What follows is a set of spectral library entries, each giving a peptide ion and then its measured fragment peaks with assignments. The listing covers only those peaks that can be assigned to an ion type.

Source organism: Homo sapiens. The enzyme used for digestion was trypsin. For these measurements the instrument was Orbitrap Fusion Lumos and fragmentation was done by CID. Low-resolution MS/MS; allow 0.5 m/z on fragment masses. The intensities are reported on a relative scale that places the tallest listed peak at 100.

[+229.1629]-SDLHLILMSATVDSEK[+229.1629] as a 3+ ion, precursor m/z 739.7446
376.4 22 (y1)
398.3 14 (b5(2+))
432.2 5 (b2)
505.4 18 (y2)
511.4 60 (b7(2+))
545.4 3 (b3)
577.0 30 (b8(2+))
592.4 22 (y3)
611.5 30 (b9-H2O(2+))
620.5 21 (b9(2+))
682.5 3 (b4)
697.6 100 (b11-H2O(2+))
706.5 34 (b11(2+))
707.5 94 (y4)
747.1 16 (b12-H2O(2+))
788.5 3 (y5-H2O)
795.5 4 (b5)
806.6 27 (y5)
807.6 3 (y5 13C)
813.6 38 (b13(2+))
848.1 4 (b14-H2O(2+))
857.1 27 (b14(2+))
889.6 4 (y6-H2O)
907.6 33 (y6)
912.6 12 (b15-H2O(2+))
921.6 58 (b15(2+))
960.6 6 (y7-H2O)
978.7 11 (y7)
1021.6 4 (b7)
1047.7 7 (y8-H2O)
1065.7 11 (y8)
1178.7 4 (y9-H2O)
1196.7 4 (y9)
1291.8 2 (y10-H2O)
1309.8 3 (y10)
Est. probability: 0.99

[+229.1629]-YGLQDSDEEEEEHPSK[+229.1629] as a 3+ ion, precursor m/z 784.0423
376.3 26 (y1)
463.3 14 (y2)
560.4 100 (y3)
561.4 37 (y3 13C)
672.2 10 (y9(2+))
691.5 7 (b4)
720.5 10 (y10-H2O(2+))
772.5 32 (y11(2+))
806.5 14 (b5)
896.4 52 (b13(2+))
979.7 14 (y15(2+))
1008.6 13 (b7)
1009.6 7 (b7 13C)
1653.8 17 (b12)
Est. probability: 0.99

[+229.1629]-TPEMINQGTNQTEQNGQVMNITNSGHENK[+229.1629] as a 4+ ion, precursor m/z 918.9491
667.7 15 (y16(3+))
688.5 25 (b4)
737.7 78 (y11(2+))
801.5 61 (b5)
802.5 34 (b5 13C)
877.8 27 (y22(3+))
879.5 41 (y14(2+))
901.6 15 (b14(2+))
936.8 70 (y15(2+))
1043.6 38 (b7)
1044.7 28 (b7 13C)
1065.4 74 (y17(2+))
1100.9 31 (b18(2+) or b8)
1115.9 100 (y18(2+) or y8)
1180.0 20 (y19(2+))
1201.7 19 (b9)
1202.7 17 (b9 13C)
1228.8 17 (y9)
1236.9 19 (y20(2+))
1315.9 20 (b10 or y22(2+))
Est. probability: 0.99

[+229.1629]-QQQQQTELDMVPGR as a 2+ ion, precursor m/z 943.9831
312.2 5 (y3-NH3)
329.2 21 (y3)
358.3 7 (b1)
428.3 5 (y4)
458.4 2 (a2)
486.4 9 (b2)
559.3 67 (y5)
560.3 2 (y5 13C)
586.3 3 (a3)
614.4 10 (b3)
674.4 9 (y6)
714.5 2 (a4)
742.5 11 (b4)
787.5 15 (y7)
870.5 14 (b5)
916.6 8 (y8)
971.6 7 (b6)
1017.5 10 (y9)
1082.6 3 (b7-H2O)
1100.6 18 (b7)
1101.5 2 (b7 13C)
1127.6 3 (y10-H2O)
1128.6 3 (y10-NH3)
1145.6 6 (y10)
1213.7 11 (b8)
1256.7 4 (y11-NH3)
1273.7 7 (y11)
1310.7 2 (b9-H2O)
1311.7 8 (b9-NH3)
1328.7 100 (b9)
1329.8 4 (b9 13C)
1384.7 3 (y12-NH3)
1401.8 9 (y12)
1459.8 20 (b10)
1460.7 2 (b10 13C)
1511.9 2 (y13-H2O)
1512.7 7 (y13-NH3)
1529.8 14 (y13)
1540.7 2 (b11-H2O)
1558.8 53 (b11)
1559.9 3 (b11 13C)
1713.0 3 (b13)
Est. probability: 0.99

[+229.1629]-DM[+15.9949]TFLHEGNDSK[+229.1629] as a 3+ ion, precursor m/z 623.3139
376.3 18 (y1)
463.5 61 (y2)
496.1 68 (b6(2+))
508.6 59 (y7(2+) or y11(3+))
560.7 100 (b7(2+))
565.1 10 (y8(2+))
578.5 20 (y3)
588.7 39 (b8(2+))
593.3 13 (b3)
692.5 13 (y4)
703.7 62 (b10(2+))
740.5 15 (b4)
749.5 66 (y5)
853.5 42 (b5)
860.5 12 (y6-H2O)
878.5 37 (y6)
990.6 7 (b6)
Est. probability: 0.99

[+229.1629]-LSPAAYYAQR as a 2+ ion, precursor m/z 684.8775
286.2 4 (y2-NH3)
315.3 17 (a1)
343.3 35 (b1)
357.2 3 (y3-NH3)
374.2 2 (y3)
402.4 9 (a2)
412.3 3 (b2-H2O)
430.3 41 (b2)
520.3 4 (y4-NH3)
537.3 5 (y4)
570.5 2 (a4)
598.5 10 (b4)
641.4 4 (a5)
676.1 39 (prec-H2O(2+))
700.4 7 (y5)
771.5 5 (y6)
832.5 43 (b6)
833.5 3 (b6 13C)
842.4 4 (y7)
922.5 3 (y8-NH3)
939.5 88 (y8)
940.5 4 (y8 13C)
967.6 3 (a7)
995.6 24 (b7)
1008.6 3 (y9-H2O)
1026.5 100 (y9)
1027.6 6 (y9 13C)
1066.6 23 (b8)
1194.7 24 (b9)
Est. probability: 0.99